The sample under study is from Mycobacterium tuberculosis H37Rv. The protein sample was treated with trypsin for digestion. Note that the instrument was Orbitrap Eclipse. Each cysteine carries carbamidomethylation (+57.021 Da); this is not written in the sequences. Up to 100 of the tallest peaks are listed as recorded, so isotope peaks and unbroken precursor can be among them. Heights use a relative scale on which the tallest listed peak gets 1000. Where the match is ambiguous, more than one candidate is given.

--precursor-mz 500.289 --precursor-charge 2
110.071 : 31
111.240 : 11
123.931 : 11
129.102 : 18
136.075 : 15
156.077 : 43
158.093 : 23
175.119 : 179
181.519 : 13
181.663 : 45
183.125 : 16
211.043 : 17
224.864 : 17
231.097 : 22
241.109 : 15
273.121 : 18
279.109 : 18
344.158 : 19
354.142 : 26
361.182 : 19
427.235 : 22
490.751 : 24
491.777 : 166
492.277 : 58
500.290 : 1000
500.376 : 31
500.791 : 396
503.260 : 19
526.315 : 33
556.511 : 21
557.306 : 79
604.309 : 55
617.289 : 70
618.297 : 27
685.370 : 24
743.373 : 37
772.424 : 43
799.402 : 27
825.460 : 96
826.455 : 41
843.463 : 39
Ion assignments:
175.12 y1
361.18 y3
772.42 y7
843.46 y8
427.24 b4
526.32 b5
825.46 b8
158.09 y1-NH3
273.12 y2-NH3
344.16 y3-NH3
491.78 precursor-NH3++
500.29 precursor++
492.28 precursor-NH3++ 13C
500.79 precursor++ 13C
ID: RAAQVIADR 99%
Modifications: none; Molecular formula: C41H74N16O13; Calculated monoisotopic mass: 998.5621 Da; Matched intensity: 73%; Backbone bonds with an ion: 6 of 8; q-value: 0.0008; Taxon: Mycobacterium tuberculosis; Measured neutral mass: 998.563 Da; Order not shown by the fragments: A3-Q4, A7-D8